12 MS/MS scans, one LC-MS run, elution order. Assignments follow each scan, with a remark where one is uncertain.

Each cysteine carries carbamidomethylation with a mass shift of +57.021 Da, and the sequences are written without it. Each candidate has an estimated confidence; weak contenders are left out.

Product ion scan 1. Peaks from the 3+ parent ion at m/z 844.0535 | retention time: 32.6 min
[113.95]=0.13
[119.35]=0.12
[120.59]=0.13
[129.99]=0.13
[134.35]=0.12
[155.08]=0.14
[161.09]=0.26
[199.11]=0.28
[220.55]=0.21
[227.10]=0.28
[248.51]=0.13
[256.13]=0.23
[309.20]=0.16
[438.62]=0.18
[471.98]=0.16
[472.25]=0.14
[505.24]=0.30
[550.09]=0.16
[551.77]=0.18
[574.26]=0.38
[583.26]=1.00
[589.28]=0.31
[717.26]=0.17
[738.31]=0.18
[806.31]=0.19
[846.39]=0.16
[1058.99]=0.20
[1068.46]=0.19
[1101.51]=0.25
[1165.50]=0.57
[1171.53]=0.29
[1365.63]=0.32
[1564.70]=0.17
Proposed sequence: TSPEPQRENASPAPGTTAEEAM[Oxidation]SR
Estimated confidence: 0.60
Other contenders: nothing close
Explained peaks: 738.31 is y6 | 1068.46 is y10 | 1165.50 is y11 | 583.26 is y11++ | 1171.53 is y22++ | 1365.63 is b13 | 846.39 is y8-CH4SO | 1101.51 is y11-CH4SO | 574.26 is y11-H2O++ | 161.09 is a2 | 155.08 is internal PG | 199.11 is internal PE-CO | 227.10 is internal PE | 256.13 is internal ASP

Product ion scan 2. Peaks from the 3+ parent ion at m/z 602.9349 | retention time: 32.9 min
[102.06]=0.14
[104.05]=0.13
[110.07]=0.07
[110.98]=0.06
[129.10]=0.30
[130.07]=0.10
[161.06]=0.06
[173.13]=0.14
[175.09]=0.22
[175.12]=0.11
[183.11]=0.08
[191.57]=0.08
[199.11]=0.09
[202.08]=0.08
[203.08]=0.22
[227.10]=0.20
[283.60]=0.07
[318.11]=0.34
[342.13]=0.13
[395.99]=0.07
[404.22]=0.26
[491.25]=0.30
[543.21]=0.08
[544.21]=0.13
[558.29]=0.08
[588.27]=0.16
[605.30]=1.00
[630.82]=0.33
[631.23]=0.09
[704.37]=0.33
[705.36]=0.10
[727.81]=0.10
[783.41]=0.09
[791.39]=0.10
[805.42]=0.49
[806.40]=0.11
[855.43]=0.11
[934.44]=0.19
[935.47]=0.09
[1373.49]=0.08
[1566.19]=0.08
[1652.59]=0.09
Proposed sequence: MADPESNQETVNSSAAR
Estimated confidence: 0.99
Other contenders: nothing close
Elemental formula: C70H115N23O31S
Mass error: -1.2 ppm
Cleavages seen: 10 of 16
Order taken from the database: M1-A2, P4-E5, N7-E9, S14-A16
Explained peaks: 175.12 is y1 | 404.22 is y4 | 491.25 is y5 | 605.30 is y6 | 704.37 is y7 | 805.42 is y8 | 203.08 is b2 | 318.11 is b3 | 544.21 is b5 | 631.23 is b6 | 588.27 is y6-NH3 | 175.09 is a2 | 199.11 is internal PE-CO | 202.08 is internal SN | 227.10 is internal PE | 342.13 is internal DPE | 102.06 is E immonium | 104.05 is M immonium

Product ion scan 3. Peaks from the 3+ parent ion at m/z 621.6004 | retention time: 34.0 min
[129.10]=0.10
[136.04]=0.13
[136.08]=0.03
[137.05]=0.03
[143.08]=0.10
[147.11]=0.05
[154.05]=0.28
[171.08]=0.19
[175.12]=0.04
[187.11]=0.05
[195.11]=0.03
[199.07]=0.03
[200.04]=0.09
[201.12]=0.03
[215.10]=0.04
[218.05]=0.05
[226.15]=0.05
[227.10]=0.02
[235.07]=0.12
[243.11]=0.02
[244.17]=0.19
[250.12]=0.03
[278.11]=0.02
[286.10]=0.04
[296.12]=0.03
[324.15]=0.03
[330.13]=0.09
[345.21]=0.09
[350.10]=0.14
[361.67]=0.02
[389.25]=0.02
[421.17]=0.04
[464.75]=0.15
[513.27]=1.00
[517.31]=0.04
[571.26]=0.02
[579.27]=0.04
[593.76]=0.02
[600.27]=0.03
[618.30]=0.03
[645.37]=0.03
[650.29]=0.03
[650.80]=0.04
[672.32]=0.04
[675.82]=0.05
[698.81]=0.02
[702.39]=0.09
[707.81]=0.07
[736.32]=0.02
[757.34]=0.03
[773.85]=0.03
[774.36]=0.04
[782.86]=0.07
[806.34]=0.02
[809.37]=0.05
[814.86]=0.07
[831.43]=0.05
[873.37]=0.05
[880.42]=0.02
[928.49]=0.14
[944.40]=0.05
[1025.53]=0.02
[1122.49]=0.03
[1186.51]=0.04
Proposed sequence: SM[Oxidation]DVDLNQAHM[Oxidation]EDTPK
Estimated confidence: 0.99
Other contenders: nothing close
Elemental formula: C74H119N21O31S2
Mass error: -1.5 ppm
Cleavages seen: 11 of 15
Order taken from the database: S1-M2, N7-Q8, M11-D13
Explained peaks: 147.11 is y1 | 244.17 is y2 | 345.21 is y3 | 736.32 is y6 | 873.37 is y7 | 944.40 is y8 | 1186.51 is y10 | 593.76 is y10++ | 650.29 is y11++ | 707.81 is y12++ | 757.34 is y13++ | 814.86 is y14++ | 235.07 is b2 | 350.10 is b3 | 129.10 is y1-H2O | 226.15 is y2-H2O | 672.32 is y6-CH4SO | 809.37 is y7-CH4SO | 880.42 is y8-CH4SO | 618.30 is y11-CH4SO++ | 675.82 is y12-CH4SO++ | 698.81 is y12-H2O++ | 782.86 is y14-CH4SO++ | 806.34 is y14-NH3++ | 171.08 is b2-CH4SO | 286.10 is b3-CH4SO | 330.13 is internal DVD
Looks chimeric with: ESPPEGGAGATLR [z=2] - 175.12 is y1 | 389.25 is y3 | 517.31 is y5 | 645.37 is y7 | 702.39 is y8 | 831.43 is y9 | 928.49 is y10

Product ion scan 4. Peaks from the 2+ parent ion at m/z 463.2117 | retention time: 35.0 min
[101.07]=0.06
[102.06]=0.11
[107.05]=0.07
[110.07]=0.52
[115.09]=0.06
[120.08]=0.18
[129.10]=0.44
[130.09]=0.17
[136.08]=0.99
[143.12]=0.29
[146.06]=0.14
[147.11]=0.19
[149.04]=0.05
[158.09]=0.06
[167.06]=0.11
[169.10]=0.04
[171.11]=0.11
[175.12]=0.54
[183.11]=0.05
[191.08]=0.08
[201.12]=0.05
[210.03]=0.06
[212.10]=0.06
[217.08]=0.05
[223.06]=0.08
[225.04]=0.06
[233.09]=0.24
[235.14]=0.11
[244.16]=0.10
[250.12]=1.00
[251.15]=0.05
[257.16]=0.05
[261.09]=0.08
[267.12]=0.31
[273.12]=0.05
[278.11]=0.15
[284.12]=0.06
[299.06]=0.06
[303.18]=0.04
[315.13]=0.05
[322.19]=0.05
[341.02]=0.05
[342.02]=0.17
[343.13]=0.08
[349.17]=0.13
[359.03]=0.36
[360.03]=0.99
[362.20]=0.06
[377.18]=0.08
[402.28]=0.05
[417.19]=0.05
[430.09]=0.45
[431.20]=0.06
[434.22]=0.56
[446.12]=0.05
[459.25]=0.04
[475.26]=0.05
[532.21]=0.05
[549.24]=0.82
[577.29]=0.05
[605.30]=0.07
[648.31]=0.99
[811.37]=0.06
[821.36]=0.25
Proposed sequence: NYVDCVR
Estimated confidence: 0.99
Other contenders: nothing close
Elemental formula: C38H60N12O13S
Mass error: -3.8 ppm
Cleavages seen: 5 of 6
Order taken from the database: C5-V6
Explained peaks: 175.12 is y1 | 434.22 is y3 | 549.24 is y4 | 648.31 is y5 | 811.37 is y6 | 278.11 is b2 | 377.18 is b3 | 158.09 is y1-NH3 | 257.16 is y2-NH3 | 417.19 is y3-NH3 | 532.21 is y4-NH3 | 261.09 is b2-NH3 | 250.12 is a2 | 136.08 is Y immonium

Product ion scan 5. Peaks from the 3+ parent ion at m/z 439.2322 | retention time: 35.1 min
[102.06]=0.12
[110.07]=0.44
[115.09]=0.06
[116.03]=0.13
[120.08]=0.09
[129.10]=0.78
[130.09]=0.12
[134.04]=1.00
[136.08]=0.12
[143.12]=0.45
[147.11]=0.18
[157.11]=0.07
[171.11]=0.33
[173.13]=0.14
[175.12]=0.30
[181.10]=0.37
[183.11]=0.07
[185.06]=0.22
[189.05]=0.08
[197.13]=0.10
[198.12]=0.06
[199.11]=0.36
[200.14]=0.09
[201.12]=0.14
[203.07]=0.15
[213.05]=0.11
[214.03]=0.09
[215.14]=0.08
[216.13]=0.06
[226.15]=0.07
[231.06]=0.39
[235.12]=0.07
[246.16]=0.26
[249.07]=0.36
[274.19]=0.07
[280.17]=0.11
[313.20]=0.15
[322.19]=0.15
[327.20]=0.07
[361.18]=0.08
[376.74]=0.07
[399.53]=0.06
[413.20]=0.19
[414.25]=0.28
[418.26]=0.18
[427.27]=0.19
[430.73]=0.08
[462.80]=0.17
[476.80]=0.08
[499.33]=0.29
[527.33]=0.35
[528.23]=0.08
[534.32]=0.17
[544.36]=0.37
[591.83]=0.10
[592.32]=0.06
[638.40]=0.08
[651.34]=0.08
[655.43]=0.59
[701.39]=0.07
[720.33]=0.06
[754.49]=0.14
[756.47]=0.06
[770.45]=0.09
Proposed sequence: RGVTIKPTVDDD
Estimated confidence: 0.99
Other contenders: nothing close
Elemental formula: C55H94N16O21
Mass error: -2.4 ppm
Cleavages seen: 9 of 11
Order taken from the database: R1-V3
Explained peaks: 134.04 is y1 | 249.07 is y2 | 313.20 is b3 | 414.25 is b4 | 527.33 is b5 | 655.43 is b6 | 376.74 is b7++ | 427.27 is b8++ | 476.80 is b9++ | 534.32 is b10++ | 591.83 is b11++ | 116.03 is y1-H2O | 231.06 is y2-H2O | 638.40 is b6-NH3 | 418.26 is b8-H2O++ | 499.33 is a5 | 327.20 is internal KPT | 413.20 is internal PTVD | 528.23 is internal PTVDD

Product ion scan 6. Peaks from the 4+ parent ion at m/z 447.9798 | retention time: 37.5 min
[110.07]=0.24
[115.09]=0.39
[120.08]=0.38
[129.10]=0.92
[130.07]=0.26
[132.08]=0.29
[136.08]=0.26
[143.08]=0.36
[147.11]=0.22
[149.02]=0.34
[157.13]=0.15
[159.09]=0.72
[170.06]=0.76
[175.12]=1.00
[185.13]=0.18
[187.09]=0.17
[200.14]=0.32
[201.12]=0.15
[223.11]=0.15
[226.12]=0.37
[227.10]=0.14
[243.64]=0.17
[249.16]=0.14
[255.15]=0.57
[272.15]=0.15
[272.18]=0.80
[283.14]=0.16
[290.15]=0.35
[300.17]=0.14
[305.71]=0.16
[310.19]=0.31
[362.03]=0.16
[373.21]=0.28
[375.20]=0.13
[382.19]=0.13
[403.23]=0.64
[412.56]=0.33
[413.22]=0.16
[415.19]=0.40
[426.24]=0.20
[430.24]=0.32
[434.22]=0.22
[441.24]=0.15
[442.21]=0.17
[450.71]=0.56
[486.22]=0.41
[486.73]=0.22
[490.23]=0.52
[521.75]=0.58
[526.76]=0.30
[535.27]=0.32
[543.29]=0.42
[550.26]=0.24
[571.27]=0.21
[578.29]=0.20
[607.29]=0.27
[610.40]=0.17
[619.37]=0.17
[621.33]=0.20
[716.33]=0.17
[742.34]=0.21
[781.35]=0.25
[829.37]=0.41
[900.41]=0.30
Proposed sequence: KM[Oxidation]VDPEKPQLGM[Oxidation]IDR
Estimated confidence: 0.99
Other contenders: nothing close
Elemental formula: C75H129N21O25S2
Mass error: -0.5 ppm
Cleavages seen: 9 of 14
Order taken from the database: K1-V3, P5-E6, K7-Q9
Explained peaks: 175.12 is y1 | 290.15 is y2 | 403.23 is y3 | 550.26 is y4 | 607.29 is y5 | 375.20 is b3 | 490.23 is b4 | 716.33 is b6 | 535.27 is b9++ | 543.29 is y5-CH4SO | 426.24 is b4-CH4SO | 526.76 is b9-NH3++

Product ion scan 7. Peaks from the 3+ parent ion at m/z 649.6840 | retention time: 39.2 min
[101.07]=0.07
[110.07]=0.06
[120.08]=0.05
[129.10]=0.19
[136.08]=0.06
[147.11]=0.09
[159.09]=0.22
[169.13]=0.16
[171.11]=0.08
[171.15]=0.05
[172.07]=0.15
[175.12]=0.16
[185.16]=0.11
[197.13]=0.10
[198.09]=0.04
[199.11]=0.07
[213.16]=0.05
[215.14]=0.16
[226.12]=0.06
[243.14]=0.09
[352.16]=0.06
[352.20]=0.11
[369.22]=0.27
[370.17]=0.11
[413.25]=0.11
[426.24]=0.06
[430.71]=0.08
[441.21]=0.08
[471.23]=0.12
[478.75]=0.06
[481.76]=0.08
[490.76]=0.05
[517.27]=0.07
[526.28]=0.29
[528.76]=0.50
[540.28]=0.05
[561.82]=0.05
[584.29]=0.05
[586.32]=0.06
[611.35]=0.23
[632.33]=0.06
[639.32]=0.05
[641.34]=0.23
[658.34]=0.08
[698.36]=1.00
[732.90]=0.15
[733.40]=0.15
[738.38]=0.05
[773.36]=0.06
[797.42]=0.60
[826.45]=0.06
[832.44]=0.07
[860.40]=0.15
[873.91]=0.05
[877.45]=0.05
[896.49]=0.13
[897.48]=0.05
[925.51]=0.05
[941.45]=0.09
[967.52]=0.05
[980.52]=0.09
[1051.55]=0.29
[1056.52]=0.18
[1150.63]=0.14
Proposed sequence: KGNLPTPGSQAVVGGSQPPR
Estimated confidence: 0.90
Other contenders: nothing close
Elemental formula: C83H139N27O27
Mass error: -1.6 ppm
Cleavages seen: 9 of 19
Order taken from the database: K1-L4, P5-T6, P7-Q10, G15-Q17
Explained peaks: 175.12 is y1 | 369.22 is y3 | 641.34 is y6 | 698.36 is y7 | 797.42 is y8 | 896.49 is y9 | 967.52 is y10 | 413.25 is b4 | 611.35 is b6 | 980.52 is b10 | 490.76 is b10++ | 1051.55 is b11 | 526.28 is b11++ | 1150.63 is b12 | 352.20 is y3-NH3 | 481.76 is b10-H2O++ | 517.27 is b11-H2O++ | 171.11 is internal AV | 172.07 is internal GN | 199.11 is internal PT | 226.12 is internal QP | 370.17 is internal PGSQ | 441.21 is internal PGSQA | 540.28 is internal PGSQAV | 101.07 is Q immonium

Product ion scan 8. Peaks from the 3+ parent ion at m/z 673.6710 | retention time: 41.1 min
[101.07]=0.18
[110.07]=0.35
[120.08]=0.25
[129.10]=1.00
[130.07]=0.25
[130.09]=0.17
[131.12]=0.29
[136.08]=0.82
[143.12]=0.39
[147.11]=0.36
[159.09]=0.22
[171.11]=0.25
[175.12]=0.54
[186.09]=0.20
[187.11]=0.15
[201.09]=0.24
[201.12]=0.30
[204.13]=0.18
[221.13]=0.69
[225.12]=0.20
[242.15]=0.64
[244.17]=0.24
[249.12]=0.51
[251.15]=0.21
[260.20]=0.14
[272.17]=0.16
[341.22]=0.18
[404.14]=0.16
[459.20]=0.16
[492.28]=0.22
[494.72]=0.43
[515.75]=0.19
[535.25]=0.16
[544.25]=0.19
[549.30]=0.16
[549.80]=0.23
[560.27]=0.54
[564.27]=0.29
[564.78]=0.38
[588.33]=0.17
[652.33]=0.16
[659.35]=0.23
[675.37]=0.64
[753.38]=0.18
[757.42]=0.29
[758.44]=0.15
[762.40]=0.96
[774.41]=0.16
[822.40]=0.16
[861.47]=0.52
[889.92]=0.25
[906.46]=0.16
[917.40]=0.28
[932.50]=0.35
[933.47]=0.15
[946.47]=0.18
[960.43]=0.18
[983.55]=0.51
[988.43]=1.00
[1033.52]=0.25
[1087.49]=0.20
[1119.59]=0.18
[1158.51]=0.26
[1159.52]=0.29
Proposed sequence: ADREETTGGAVAVSGSGDVLK
Estimated confidence: 0.99
Other contenders: nothing close
Elemental formula: C82H139N25O34
Mass error: -0.2 ppm
Cleavages seen: 10 of 20
Order taken from the database: A1-E4, E5-T6, T7-G9, G15-V19
Explained peaks: 147.11 is y1 | 260.20 is y2 | 675.37 is y7 | 762.40 is y8 | 861.47 is y9 | 932.50 is y10 | 659.35 is y15++ | 774.41 is y17++ | 917.40 is b9 | 459.20 is b9++ | 988.43 is b10 | 494.72 is b10++ | 1087.49 is b11 | 544.25 is b11++ | 129.10 is y1-H2O | 130.09 is y1-NH3 | 535.25 is b11-H2O++ | 960.43 is a10 | 186.09 is internal GGA | 242.15 is internal AVA | 341.22 is internal AVAV

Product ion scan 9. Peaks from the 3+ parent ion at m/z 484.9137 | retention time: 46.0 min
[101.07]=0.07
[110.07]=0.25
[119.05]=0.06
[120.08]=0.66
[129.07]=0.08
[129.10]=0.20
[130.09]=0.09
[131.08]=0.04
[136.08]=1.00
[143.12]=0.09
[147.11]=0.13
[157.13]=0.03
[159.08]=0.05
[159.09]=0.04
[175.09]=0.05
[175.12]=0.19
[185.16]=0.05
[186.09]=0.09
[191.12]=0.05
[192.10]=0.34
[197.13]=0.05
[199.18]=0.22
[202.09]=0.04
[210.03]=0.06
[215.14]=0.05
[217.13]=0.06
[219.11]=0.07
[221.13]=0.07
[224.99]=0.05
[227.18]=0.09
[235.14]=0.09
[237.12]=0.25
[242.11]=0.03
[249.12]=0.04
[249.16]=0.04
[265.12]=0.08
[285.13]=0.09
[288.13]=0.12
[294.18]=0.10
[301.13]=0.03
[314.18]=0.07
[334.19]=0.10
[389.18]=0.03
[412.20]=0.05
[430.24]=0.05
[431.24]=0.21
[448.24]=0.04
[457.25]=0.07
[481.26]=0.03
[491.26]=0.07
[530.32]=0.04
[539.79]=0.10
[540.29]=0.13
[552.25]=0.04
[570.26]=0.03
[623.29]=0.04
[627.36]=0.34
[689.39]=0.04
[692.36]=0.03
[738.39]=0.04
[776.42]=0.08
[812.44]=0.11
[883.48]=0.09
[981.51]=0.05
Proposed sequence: YTGTFAGQPVHFK
Estimated confidence: 0.99
Other contenders: nothing close
Elemental formula: C69H97N17O18
Mass error: -0.3 ppm
Cleavages seen: 7 of 12
Order taken from the database: Y1-T2, G3-F5, G7-Q8, P9-V10
Explained peaks: 147.11 is y1 | 294.18 is y2 | 431.24 is y3 | 627.36 is y5 | 314.18 is y5++ | 812.44 is y7 | 883.48 is y8 | 265.12 is b2 | 570.26 is b5 | 129.10 is y1-H2O | 130.09 is y1-NH3 | 738.39 is y6-NH3 | 552.25 is b5-H2O | 623.29 is b6-H2O | 237.12 is a2 | 129.07 is internal AG | 131.08 is internal TG-CO | 159.08 is internal TG | 186.09 is internal GQ | 191.12 is internal FA-CO | 197.13 is internal PV | 219.11 is internal FA | 221.13 is internal TF-CO | 249.12 is internal TF | 285.13 is internal HF | 334.19 is internal PVH | 481.26 is internal PVHF | 101.07 is Q immonium | 110.07 is H immonium | 120.08 is F immonium | 136.08 is Y immonium

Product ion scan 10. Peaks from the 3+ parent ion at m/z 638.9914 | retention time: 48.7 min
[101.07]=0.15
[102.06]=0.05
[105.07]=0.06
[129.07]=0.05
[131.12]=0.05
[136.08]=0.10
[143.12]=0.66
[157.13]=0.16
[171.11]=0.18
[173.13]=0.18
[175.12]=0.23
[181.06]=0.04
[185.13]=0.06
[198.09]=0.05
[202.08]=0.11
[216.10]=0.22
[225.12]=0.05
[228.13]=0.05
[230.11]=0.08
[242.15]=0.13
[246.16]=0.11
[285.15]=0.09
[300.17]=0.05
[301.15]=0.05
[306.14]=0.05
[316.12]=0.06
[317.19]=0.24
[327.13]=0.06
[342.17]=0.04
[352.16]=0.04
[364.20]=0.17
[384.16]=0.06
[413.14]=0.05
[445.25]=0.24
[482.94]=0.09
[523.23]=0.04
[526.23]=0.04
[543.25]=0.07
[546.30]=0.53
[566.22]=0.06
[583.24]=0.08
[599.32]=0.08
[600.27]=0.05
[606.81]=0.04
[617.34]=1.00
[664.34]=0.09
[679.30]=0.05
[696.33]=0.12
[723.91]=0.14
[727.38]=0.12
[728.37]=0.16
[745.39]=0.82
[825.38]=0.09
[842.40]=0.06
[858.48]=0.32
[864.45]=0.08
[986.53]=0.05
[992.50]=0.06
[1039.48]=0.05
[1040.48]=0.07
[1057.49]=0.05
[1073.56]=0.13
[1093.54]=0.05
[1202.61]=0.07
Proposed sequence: GINSNNLESQLQATQAAR
Estimated confidence: 0.99
Other contenders: nothing close
Elemental formula: C77H131N27O30
Mass error: -1.6 ppm
Cleavages seen: 13 of 17
Order taken from the database: G1-I2, S4-N6, S9-Q10
Explained peaks: 175.12 is y1 | 246.16 is y2 | 317.19 is y3 | 445.25 is y4 | 546.30 is y5 | 617.34 is y6 | 745.39 is y7 | 858.48 is y8 | 1073.56 is y10 | 1202.61 is y11 | 171.11 is b2 | 285.15 is b3 | 600.27 is b6 | 842.40 is b8 | 1057.49 is b10 | 300.17 is y3-NH3 | 599.32 is y6-H2O | 727.38 is y7-H2O | 728.37 is y7-NH3 | 364.20 is y7-H2O++ | 583.24 is b6-NH3 | 696.33 is b7-NH3 | 825.38 is b8-NH3 | 1039.48 is b10-H2O | 143.12 is a2 | 198.09 is internal SQ-H2O | 202.08 is internal NS | 216.10 is internal SQ | 228.13 is internal IN | 230.11 is internal TQ | 242.15 is internal QL | 301.15 is internal QAT | 316.12 is internal NSN | 342.17 is internal NNL | 101.07 is Q immonium | 102.06 is E immonium

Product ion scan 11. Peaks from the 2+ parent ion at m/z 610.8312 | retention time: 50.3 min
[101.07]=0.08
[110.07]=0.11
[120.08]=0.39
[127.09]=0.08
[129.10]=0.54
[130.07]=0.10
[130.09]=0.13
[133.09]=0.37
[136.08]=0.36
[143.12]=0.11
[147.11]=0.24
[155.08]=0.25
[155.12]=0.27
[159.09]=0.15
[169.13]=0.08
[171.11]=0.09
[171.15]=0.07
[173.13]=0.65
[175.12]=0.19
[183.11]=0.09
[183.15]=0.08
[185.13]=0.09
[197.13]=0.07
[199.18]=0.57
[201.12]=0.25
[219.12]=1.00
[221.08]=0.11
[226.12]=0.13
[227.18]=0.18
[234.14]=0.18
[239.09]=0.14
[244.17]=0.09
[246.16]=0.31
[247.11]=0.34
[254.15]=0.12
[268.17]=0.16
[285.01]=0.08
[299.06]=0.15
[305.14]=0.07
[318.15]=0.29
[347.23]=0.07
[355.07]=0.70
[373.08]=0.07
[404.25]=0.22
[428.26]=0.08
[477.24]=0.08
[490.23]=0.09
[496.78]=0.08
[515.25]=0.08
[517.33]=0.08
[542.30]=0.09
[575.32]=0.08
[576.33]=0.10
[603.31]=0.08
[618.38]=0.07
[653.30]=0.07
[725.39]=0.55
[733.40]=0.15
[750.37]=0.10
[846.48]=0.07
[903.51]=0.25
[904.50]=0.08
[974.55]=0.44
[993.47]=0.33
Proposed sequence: M[Oxidation]VAGLDTIGLSK
Estimated confidence: 0.99
Other contenders: nothing close
Elemental formula: C52H93N13O18S
Mass error: -0.3 ppm
Cleavages seen: 10 of 11
Order taken from the database: M1-V2
Explained peaks: 147.11 is y1 | 234.14 is y2 | 347.23 is y3 | 404.25 is y4 | 517.33 is y5 | 618.38 is y6 | 733.40 is y7 | 846.48 is y8 | 903.51 is y9 | 974.55 is y10 | 247.11 is b2 | 318.15 is b3 | 129.10 is y1-H2O | 130.09 is y1-NH3 | 183.11 is b2-CH4SO | 254.15 is b3-CH4SO | 219.12 is a2

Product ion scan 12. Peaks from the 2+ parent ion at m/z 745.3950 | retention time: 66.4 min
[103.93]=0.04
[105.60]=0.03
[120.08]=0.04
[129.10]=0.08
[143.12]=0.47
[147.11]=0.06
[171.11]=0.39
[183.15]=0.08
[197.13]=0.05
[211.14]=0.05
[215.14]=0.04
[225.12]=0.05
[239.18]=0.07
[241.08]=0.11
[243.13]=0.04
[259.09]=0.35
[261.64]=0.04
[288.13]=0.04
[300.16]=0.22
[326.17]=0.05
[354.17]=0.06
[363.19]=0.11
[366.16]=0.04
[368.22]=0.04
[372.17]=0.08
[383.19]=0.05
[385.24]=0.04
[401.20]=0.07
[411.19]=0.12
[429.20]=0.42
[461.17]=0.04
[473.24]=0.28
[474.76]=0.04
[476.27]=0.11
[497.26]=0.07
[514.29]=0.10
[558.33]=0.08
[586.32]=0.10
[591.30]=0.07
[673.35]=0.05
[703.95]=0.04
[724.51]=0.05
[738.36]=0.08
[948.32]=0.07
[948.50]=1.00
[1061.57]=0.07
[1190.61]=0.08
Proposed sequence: GLEEIPIFDISEK
Estimated confidence: 0.99
Other contenders: nothing close
Elemental formula: C68H108N14O23
Mass error: +2.9 ppm
Cleavages seen: 9 of 12
Order taken from the database: G1-L2, P6-I7, S11-E12
Explained peaks: 147.11 is y1 | 363.19 is y3 | 476.27 is y4 | 591.30 is y5 | 738.36 is y6 | 948.50 is y8 | 474.76 is y8++ | 1061.57 is y9 | 1190.61 is y10 | 171.11 is b2 | 300.16 is b3 | 429.20 is b4 | 129.10 is y1-H2O | 411.19 is b4-H2O | 143.12 is a2 | 401.20 is a4 | 183.15 is internal IP-CO | 211.14 is internal IP | 215.14 is internal LE-CO | 225.12 is internal LE-H2O | 241.08 is internal EE-H2O | 243.13 is internal LE | 259.09 is internal EE | 354.17 is internal LEE-H2O | 372.17 is internal LEE | 473.24 is internal PIFD | 586.32 is internal PIFDI | 673.35 is internal PIFDIS | 120.08 is F immonium

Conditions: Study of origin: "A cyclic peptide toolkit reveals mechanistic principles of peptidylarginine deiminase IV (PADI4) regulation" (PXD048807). The biological material was derived from Mus musculus. Recorded for this sample: strain: E14 mouse embryonic stem cells; material: cell lysate; genotype: stable expression of human PADI4; extract: cyclic peptide pull-down. Digestion: trypsin. Spectra were recorded on Q Exactive using HCD fragmentation.